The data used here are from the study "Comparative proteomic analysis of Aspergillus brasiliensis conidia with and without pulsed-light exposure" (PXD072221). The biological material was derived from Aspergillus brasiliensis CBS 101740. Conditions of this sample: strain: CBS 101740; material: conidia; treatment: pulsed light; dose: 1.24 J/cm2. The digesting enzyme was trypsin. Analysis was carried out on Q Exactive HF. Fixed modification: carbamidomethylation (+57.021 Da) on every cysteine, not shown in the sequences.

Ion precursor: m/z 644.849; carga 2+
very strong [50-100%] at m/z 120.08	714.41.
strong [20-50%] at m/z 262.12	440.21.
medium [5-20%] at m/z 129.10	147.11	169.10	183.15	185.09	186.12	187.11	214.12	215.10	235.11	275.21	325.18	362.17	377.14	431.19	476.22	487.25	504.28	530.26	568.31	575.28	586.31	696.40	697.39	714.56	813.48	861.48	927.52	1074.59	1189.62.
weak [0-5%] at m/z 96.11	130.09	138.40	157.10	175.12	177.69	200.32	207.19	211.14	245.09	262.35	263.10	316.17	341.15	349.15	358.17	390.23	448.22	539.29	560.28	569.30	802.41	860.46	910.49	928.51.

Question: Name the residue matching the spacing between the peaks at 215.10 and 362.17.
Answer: The gap amounts to 147.07; the matching residue is phenylalanine (F) at residue mass 147.07.

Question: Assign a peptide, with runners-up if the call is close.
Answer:
  VDFNVPLNDKK [99%]

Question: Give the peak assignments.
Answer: y6 714.41; immonium F 120.08; internal-FN 262.12; internal-PLND 440.21; b4 476.22; b2 215.10; internal-PLNDK 568.31; y1-H2O 129.10; internal-DFN 377.14; y7 813.48; y2 275.21; y8 927.52; y1 147.11; b5 575.28; internal-NV-CO 186.12; y4 504.28; y6-H2O 696.40; y9 1074.59; a2 187.11; internal-NV 214.12; b3 362.17; internal-PLN 325.18; y10 1189.62; y6-NH3 697.39; internal-PL-CO 183.15; y10-H2O²⁺ 586.31; y4-NH3 487.25; internal-DF-CO 235.11; a4 448.22; internal-NDK 358.17; internal-DF 263.10; y3 390.23; y1-NH3 130.09; internal-PL 211.14; y8-NH3 910.49

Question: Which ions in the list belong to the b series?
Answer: b2, b3, b4 and b5.

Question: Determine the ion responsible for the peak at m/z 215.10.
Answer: The ion at m/z 215.10 is b2, corresponding to the first 2 residues (VD), charge 1+.